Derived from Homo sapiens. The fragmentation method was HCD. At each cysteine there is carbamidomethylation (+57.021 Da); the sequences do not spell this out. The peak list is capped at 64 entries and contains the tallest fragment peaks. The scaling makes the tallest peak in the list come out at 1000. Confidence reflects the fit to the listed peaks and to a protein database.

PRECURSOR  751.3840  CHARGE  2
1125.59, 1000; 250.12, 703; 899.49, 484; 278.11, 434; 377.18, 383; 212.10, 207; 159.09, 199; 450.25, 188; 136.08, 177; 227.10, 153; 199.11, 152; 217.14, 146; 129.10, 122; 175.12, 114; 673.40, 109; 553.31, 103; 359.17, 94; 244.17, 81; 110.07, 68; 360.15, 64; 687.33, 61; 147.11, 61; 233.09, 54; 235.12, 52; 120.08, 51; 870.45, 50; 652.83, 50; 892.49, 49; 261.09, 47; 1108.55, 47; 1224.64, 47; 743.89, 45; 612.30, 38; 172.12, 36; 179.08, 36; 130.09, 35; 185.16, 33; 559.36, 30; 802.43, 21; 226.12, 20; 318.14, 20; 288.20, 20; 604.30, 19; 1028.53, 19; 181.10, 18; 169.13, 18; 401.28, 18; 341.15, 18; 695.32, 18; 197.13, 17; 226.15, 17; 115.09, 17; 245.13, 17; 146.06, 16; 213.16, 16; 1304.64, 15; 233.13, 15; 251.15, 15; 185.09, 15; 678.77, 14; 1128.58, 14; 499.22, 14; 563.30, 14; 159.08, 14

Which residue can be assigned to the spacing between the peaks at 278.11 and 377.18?
The observed gap, 99.07, agrees with the residue mass of valine (V), 99.07.

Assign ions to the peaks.
136.08: immonium Y, 169.13: VP-CO internal, 175.12: y1, 197.13: VP internal, 199.11: PE-CO internal, 227.10: PE internal, 250.12: a2, 261.09: b2-NH3, 278.11: b2, 288.20: y2, 341.15: PEN internal, 359.17: b3-H2O, 360.15: b3-NH3, 377.18: b3, 401.28: y3, 450.25: y8++, 499.22: PENSA internal, 559.36: y5, 563.30: y10++, 612.30: PENSAL internal, 673.40: y6, 802.43: y7, 899.49: y8, 1028.53: y9, 1108.55: y10-NH3, 1125.59: y10

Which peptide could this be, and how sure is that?
NYVPEPENSALLR
Estimated probability: 0.99